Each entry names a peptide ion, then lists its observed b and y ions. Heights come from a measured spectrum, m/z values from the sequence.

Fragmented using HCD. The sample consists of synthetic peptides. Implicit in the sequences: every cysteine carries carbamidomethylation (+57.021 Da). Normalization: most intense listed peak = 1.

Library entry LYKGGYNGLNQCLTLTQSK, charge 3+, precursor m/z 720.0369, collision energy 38
147.1128 <0.303> y_1
234.1448 <0.637> y_2
277.1547 <0.089> b_2
362.2034 <0.283> y_3
463.2511 <1.000> y_4
576.3351 <0.401> y_5
677.3828 <0.807> y_6
682.3559 <0.097> b_6
741.3639 <0.068> b_13^2
790.4669 <0.467> y_7
796.3988 <0.126> b_7
853.4203 <0.474> b_8
950.4976 <0.390> y_8
966.5043 <0.115> b_9
1078.5562 <0.085> y_9
1080.5472 <0.105> b_10
1192.5990 <0.092> y_10

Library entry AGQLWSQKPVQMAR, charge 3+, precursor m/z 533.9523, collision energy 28
129.0659 <0.121> b_2
175.1190 <0.069> y_1
246.1561 <0.017> y_2
257.1244 <0.405> b_3
351.1918 <0.065> y_6^2
370.2085 <0.116> b_4
377.1966 <0.037> y_3
415.2393 <0.096> y_7^2
479.2686 <0.055> y_8^2
505.2551 <0.097> y_4
522.7845 <0.552> y_9^2
556.2878 <0.048> b_5
604.3235 <0.034> y_5
615.8242 <1.000> y_10^2
643.3198 <0.034> b_6
672.3663 <0.580> y_11^2
701.3763 <0.554> y_6
736.3956 <0.095> y_12^2
764.9063 <0.140> y_13^2
771.3784 <0.019> b_7
829.4713 <0.067> y_7
957.5298 <0.012> y_8
1044.5619 <0.036> y_9

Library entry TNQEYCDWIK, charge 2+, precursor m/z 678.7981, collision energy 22
147.1128 <0.435> y_1
216.0979 <0.822> b_2
260.1969 <0.188> y_2
344.1565 <0.381> b_3
442.7022 <0.052> y_6^2
446.2762 <0.168> y_3
473.1991 <0.441> b_4
507.2235 <0.010> y_7^2
561.3031 <0.224> y_4
571.2527 <0.754> y_8^2
628.2742 <0.234> y_9^2
636.2624 <0.122> b_5
721.3338 <0.575> y_5
796.2930 <0.039> b_6
884.3971 <1.000> y_6
911.3199 <0.060> b_7
1013.4397 <0.813> y_7
1097.3993 <0.059> b_8
1141.4983 <0.697> y_8
1210.4834 <0.086> b_9
1255.5413 <0.014> y_9

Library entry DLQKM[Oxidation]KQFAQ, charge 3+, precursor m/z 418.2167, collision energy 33
147.0764 <1.000> y_1
218.1135 <0.136> y_2
229.1183 <0.283> b_2
311.1714 <0.012> y_5^2
357.1768 <0.083> b_3
365.1819 <0.019> y_3
380.7047 <0.024> b_6^2
444.7340 <0.103> b_7^2
448.7366 <0.048> y_7^2
512.7659 <0.024> y_8^2
518.2682 <0.076> b_8^2
553.7868 <0.065> b_9^2
621.3355 <0.019> y_5
632.3073 <0.028> b_5
760.4022 <0.026> b_6
768.3709 <0.011> y_6
888.4608 <0.013> b_7
896.4658 <0.007> y_7

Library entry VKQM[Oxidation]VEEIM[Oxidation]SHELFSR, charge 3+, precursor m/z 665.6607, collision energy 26
175.1190 <0.135> y_1
228.1707 <0.335> b_2
356.2292 <0.112> b_3
511.7398 <0.069> y_8^2
522.3035 <0.090> y_4
568.2819 <0.266> y_9^2
651.3461 <0.284> y_5
697.3245 <0.447> y_11^2
737.3392 <0.097> b_12^2
746.8586 <0.301> y_12^2
820.3763 <0.404> y_13^2
860.4182 <0.128> b_7
884.4056 <1.000> y_14^2
1022.4724 <0.094> y_8

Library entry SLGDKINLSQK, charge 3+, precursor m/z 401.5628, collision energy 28
147.1128 <0.287> y_1
201.1234 <0.175> b_2
258.1448 <0.068> b_3
275.1714 <0.056> y_2
362.2034 <0.156> y_3
364.7005 <0.008> b_7^2
415.7584 <0.228> y_7^2
464.7585 <0.011> b_9^2
473.2718 <0.081> y_8^2
475.2875 <0.114> y_4
501.2667 <0.009> b_5
501.7826 <1.000> y_9^2
558.3246 <0.110> y_10^2
589.3304 <0.351> y_5
702.4145 <0.349> y_6
728.3937 <0.045> b_7
830.5094 <0.053> y_7
841.4778 <0.009> b_8

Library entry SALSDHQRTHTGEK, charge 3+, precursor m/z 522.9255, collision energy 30
147.1128 <0.141> y_1
159.0764 <0.253> b_2
272.1605 <0.028> b_3
333.1768 <0.048> y_3
370.1721 <0.014> b_7^2
414.7198 <0.013> y_7^2
434.2245 <0.067> y_4
474.2195 <0.021> b_5
478.7491 <0.023> y_8^2
547.2785 <0.238> y_9^2
567.2759 <0.028> b_10^2
604.7920 <0.145> y_10^2
617.7998 <0.055> b_11^2
648.3080 <0.944> y_11^2
672.3311 <0.021> y_6
704.8500 <1.000> y_12^2
710.8318 <0.076> b_13^2
740.3686 <0.096> y_13^2
956.4908 <0.018> y_8

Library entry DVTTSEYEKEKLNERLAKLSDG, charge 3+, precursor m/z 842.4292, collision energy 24
191.0663 <0.068> y_2
215.1026 <0.376> b_2
278.0983 <0.091> y_3
316.1503 <0.198> b_3
417.1980 <0.049> b_4
672.3857 <0.135> y_12^2
712.3512 <0.151> b_12^2
736.9070 <0.070> y_13^2
800.9545 <0.212> y_14^2
865.4758 <0.133> y_15^2
947.0074 <0.411> y_16^2
1004.0051 <0.078> b_17^2
1011.5287 <0.296> y_17^2
1055.0448 <0.631> y_18^2
1068.0526 <0.249> b_18^2
1105.5686 <0.728> y_19^2
1124.5946 <0.183> b_19^2
1156.0924 <1.000> y_20^2

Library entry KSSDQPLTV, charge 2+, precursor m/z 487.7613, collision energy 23
118.0863 <0.287> y_1
216.1343 <0.012> b_2
219.1339 <0.726> y_2
273.6295 <0.019> b_5^2
303.1663 <0.027> b_3
322.1559 <0.286> b_6^2
332.2180 <0.012> y_3
378.6980 <0.155> b_7^2
418.1932 <0.018> b_4
429.2218 <0.643> b_8^2
429.2708 <0.095> y_4
546.2518 <0.449> b_5
643.3046 <0.053> b_6
756.3887 <1.000> b_7
857.4363 <0.513> b_8

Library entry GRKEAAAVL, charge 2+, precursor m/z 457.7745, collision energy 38
132.1019 <0.249> y_1
214.1299 <0.043> b_2
231.1703 <0.138> y_2
236.1373 <0.010> b_4^2
271.6559 <0.088> b_5^2
307.1745 <0.210> b_6^2
342.2248 <0.070> b_3
342.6930 <0.153> b_7^2
392.2272 <0.017> b_8^2
471.2674 <0.152> b_4
542.3045 <0.253> b_5
613.3416 <0.470> b_6
684.3787 <1.000> b_7
783.4471 <0.108> b_8

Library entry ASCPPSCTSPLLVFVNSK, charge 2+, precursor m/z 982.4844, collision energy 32
147.1128 <0.022> y_1
159.0764 <0.003> b_2
234.1448 <0.065> y_2
319.1071 <0.027> b_3
348.1878 <0.145> y_3
416.1598 <0.015> b_4
447.2562 <0.086> y_4
513.2126 <0.008> b_5
594.3246 <0.216> y_5
693.3930 <0.075> y_6
760.2753 <0.009> b_7
774.9081 <0.064> y_14^2
806.4771 <0.042> y_7
823.4346 <1.000> y_15^2
861.3229 <0.008> b_8
903.4499 <0.021> y_16^2
919.5612 <0.005> y_8
948.3550 <0.009> b_9
1016.6139 <0.098> y_9
1103.6459 <0.058> y_10
1158.4918 <0.004> b_11
1204.6936 <0.050> y_11
1271.5759 <0.006> b_12
1364.7242 <0.028> y_12
1370.6443 <0.004> b_13
1451.7562 <0.031> y_13
1548.8091 <0.101> y_14
1645.8618 <0.078> y_15

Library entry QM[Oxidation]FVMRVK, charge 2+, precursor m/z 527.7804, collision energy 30
147.1128 <0.416> y_1
246.1812 <0.087> y_2
276.1013 <0.135> b_2
316.6992 <0.043> y_5^2
390.2335 <0.152> y_6^2
402.2823 <0.218> y_3
423.1697 <0.039> b_3
454.7277 <0.358> b_7^2
463.7512 <0.064> y_7^2
533.3228 <0.821> y_4
632.3912 <0.400> y_5
779.4597 <1.000> y_6
908.4481 <0.039> b_7
926.4951 <0.068> y_7